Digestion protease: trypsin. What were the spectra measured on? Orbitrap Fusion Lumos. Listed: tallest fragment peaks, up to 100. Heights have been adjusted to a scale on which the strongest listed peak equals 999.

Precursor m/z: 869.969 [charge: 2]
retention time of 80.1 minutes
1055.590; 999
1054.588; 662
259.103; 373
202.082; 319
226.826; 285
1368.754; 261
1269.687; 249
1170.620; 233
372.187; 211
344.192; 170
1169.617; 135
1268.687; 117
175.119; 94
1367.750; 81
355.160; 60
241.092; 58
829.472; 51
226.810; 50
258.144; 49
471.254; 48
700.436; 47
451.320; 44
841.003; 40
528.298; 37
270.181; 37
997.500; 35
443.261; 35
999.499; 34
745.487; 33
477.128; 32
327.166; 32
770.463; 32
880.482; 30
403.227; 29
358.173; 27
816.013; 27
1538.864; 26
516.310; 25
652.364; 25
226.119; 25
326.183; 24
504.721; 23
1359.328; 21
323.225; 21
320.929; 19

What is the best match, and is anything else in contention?
NSGIVVDPQELALLDR
Posterior probability: 99%

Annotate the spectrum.
y(1) +R (175.119), y(3) +LD (403.227), y(4) +L (516.310), y(6) +LA (700.436), y(7) +E (829.472), y(9) +PQ (1054.588), y(10) +D (1169.617), y(11) +V (1268.687), y(12) +V (1367.750), b(2) +NS (202.082), b(3) +G (259.103), b(4) +I (372.187), b(5) +V (471.254), b(3)-H2O (241.092), b(4)-NH3 (355.160), a(4) (344.192), a(5) (443.261), int PQ (226.119), int SGI (258.144), int GIV (270.181), int PQELAL (652.364)

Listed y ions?
y1, y3, y4, y6, y7, y9, y10, y11 and y12.

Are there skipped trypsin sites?
Missed cleavages: none.

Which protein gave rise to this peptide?
Lipoprotein (Bd1205, Q6MNN9), residues 58 to 73.